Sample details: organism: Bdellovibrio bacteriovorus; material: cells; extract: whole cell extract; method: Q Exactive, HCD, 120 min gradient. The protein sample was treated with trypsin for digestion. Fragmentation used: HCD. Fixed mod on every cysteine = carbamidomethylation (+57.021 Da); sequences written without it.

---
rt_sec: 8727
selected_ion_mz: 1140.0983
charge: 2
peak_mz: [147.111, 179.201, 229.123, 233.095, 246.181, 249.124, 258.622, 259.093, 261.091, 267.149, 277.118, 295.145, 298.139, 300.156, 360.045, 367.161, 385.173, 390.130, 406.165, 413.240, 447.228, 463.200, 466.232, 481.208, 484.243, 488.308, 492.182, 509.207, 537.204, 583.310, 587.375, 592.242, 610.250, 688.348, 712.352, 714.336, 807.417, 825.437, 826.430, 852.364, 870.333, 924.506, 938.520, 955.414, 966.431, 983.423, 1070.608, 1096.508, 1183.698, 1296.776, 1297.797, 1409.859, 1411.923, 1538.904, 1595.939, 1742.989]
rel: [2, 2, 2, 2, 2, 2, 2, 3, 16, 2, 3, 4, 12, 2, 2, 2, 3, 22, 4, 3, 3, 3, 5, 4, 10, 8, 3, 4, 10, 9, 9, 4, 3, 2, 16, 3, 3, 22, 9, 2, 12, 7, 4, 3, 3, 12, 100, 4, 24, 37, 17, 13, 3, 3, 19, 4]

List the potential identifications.
1) MEEFFGEILIPAESVVELVK (prob. 99%)

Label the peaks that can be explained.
{"y1": 147.111, "a2": 233.095, "y2": 246.181, "int(EF-CO)": 249.124, "int(EE)": 259.093, "b2": 261.091, "int(FF-CO)": 267.149, "int(EF)": 277.118, "int(FF)": 295.145, "int(PAE)": 298.139, "int(GEI)": 300.156, "int(PAES)": 385.173, "b3": 390.130, "int(GEIL)": 413.240, "int(EFFG)": 481.208, "int(PAESV)": 484.243, "y4": 488.308, "a4": 509.207, "b4": 537.204, "int(PAESVV)": 583.310, "y5": 587.375, "b7": 870.333, "b8": 983.423, "y10": 1070.608, "b9": 1096.508, "y11": 1183.698, "y12": 1296.776, "y13": 1409.859, "y14": 1538.904, "y15": 1595.939, "y16": 1742.989}